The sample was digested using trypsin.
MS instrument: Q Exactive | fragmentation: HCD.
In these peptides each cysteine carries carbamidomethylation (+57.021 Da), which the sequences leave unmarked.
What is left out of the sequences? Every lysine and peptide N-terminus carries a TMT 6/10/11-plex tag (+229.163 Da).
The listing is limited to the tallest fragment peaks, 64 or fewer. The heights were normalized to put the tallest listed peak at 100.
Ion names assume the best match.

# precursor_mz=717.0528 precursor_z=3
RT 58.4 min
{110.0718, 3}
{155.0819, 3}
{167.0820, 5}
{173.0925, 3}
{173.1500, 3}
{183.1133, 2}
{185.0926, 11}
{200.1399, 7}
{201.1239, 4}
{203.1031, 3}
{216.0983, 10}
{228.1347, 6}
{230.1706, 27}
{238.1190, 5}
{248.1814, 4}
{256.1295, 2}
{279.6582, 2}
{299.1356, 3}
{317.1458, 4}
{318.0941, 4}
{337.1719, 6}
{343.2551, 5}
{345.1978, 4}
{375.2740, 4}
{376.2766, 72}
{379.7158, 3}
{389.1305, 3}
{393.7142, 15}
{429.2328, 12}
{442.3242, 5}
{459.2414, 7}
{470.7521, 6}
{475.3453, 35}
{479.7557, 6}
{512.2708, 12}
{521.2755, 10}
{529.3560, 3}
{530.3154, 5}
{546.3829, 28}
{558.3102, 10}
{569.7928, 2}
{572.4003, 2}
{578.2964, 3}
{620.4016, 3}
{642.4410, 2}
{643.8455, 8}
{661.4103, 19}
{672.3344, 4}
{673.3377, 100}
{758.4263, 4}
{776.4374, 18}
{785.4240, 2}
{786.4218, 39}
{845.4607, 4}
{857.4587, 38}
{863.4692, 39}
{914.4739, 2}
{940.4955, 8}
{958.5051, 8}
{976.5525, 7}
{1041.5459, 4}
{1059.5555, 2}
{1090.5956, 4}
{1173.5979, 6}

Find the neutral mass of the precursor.
Multiplying (m/z − 1.00728) by 3 gives a neutral mass of 2148.137 Da.

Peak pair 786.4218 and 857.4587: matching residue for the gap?
A difference of 71.0369 is observed; it matches alanine (A), residue mass 71.0371.

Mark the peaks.
mz,ion
376.28,y(1) +K
475.35,y(2) +V
546.38,y(3) +A
661.41,y(4) +D
776.44,y(5) +D
863.47,y(6) +S
976.55,y(7) +L
1090.60,y(8) +N
345.20,b(1) +D
459.24,b(3) +GG
558.31,b(4) +V
673.34,b(5) +D
786.42,b(6) +I
857.46,b(7) +A
958.51,b(8) +T
1059.56,b(9) +T
1173.60,b(10) +N
529.36,y(3)-NH3
758.43,y(5)-H2O
379.72,y(5)-H2O++
845.46,y(6)-H2O
940.50,b(8)-H2O
1041.55,b(9)-H2O
530.32,a(4)
155.08,int(AT-H2O)
173.09,int(AT)
183.11,int(LS-H2O)
185.09,int(TT-H2O)
200.14,int(NL-CO)
201.12,int(LS)
203.10,int(TT)
216.10,int(TN)
228.13,int(NL)
299.14,int(TTN-H2O)
317.15,int(TTN)
318.09,int(SDD)
389.13,int(SDDA)
230.17,intact tag

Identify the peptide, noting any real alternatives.
DGGVDIATTNLSDDAVK
Confidence: confident

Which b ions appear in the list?
b1, b3, b4, b5, b6, b7, b8, b9 and b10.

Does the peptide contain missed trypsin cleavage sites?
No missed sites.

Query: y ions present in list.
y1, y2, y3, y4, y5, y6, y7 and y8.

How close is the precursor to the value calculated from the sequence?
The computed m/z is 717.0511; the error is therefore +2.3 ppm.